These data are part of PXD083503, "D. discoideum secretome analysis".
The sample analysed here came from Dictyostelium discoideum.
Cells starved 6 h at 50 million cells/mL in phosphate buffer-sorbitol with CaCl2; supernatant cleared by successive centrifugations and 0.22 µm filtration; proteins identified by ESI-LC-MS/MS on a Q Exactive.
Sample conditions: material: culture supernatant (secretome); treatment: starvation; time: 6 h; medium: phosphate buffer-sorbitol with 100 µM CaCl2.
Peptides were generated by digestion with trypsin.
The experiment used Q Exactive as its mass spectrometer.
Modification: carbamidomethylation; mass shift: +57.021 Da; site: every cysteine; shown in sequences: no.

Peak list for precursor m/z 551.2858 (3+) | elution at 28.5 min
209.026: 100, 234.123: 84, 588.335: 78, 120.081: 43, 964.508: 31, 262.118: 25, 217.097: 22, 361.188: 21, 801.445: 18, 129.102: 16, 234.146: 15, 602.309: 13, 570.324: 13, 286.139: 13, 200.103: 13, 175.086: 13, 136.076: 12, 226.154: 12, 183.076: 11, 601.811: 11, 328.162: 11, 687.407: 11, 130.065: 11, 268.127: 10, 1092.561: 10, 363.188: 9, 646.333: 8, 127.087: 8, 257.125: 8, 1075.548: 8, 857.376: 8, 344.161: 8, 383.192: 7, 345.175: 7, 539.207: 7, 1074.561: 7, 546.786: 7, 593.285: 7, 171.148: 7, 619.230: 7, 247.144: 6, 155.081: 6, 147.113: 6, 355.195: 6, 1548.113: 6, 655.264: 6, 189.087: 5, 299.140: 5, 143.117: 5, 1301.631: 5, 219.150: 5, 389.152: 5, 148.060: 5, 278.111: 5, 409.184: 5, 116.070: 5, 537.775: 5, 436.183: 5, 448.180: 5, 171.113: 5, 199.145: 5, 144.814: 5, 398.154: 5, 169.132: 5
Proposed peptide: NFVAQQYNVPKESK [99%]
Chemical formula: C74H114N20O23; Calculated monoisotopic mass: 1650.8366 Da; Bond coverage: 10 of 13; From protein: Serine protease K12H4.7 (DDB_G0293014, Q54CF7); Protein positions: 156-169; Measured neutral mass: 1650.836 Da; Order taken from the database: N1-F2, A4-Q5, P10-K11
Annotated peaks: 120.08: imm(F) | 129.10: y1-H2O | 136.08: imm(Y) | 143.12: internal VA-CO | 147.11: y1 | 171.11: internal VA | 200.10: internal AQ | 219.15: internal FV-CO | 226.15: internal PK | 234.12: a2 | 234.15: y2 | 247.14: internal FV | 257.13: internal QQ | 262.12: b2 | 278.11: internal YN | 328.16: internal AQQ | 344.16: b3-NH3 | 345.18: y3-H2O | 355.20: internal PKE | 361.19: b3 | 363.19: y3 | 537.78: y9-H2O²⁺ | 546.79: y9²⁺ | 570.32: y5-H2O | 588.34: y5 | 601.81: y10-H2O²⁺ | 602.31: y10-NH3²⁺ | 646.33: y11²⁺ | 687.41: y6 | 801.45: y7 | 964.51: y8 | 1074.56: y9-H2O | 1075.55: y9-NH3 | 1092.56: y9